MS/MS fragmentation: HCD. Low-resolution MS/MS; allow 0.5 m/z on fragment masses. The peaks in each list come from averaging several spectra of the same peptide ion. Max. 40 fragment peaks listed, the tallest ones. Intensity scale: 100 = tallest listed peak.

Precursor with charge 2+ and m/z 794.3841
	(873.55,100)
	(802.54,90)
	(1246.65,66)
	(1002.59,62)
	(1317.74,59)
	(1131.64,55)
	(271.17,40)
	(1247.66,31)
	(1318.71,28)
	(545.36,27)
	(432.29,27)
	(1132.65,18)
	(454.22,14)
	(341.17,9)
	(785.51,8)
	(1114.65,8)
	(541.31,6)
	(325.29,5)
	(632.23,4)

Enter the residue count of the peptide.
It contains 15 residues.

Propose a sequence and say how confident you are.
AAQADEEAGSLLQER
Estimated probability: 99%
Close rivals: nothing close

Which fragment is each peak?
271.17 [b3], 325.29 [b4-NH3], 432.29 [y3], 545.36 [y4], 802.54 [y7], 873.55 [y8], 1002.59 [y9], 1114.65 [y10-NH3], 1131.64 [y10], 1132.65 [y10 isotope], 1246.65 [y11], 1247.66 [y11 isotope], 1317.74 [y12], 1318.71 [y12 isotope]

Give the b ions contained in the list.
b3.

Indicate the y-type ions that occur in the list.
y3, y4, y7, y8, y9, y10, y11 and y12.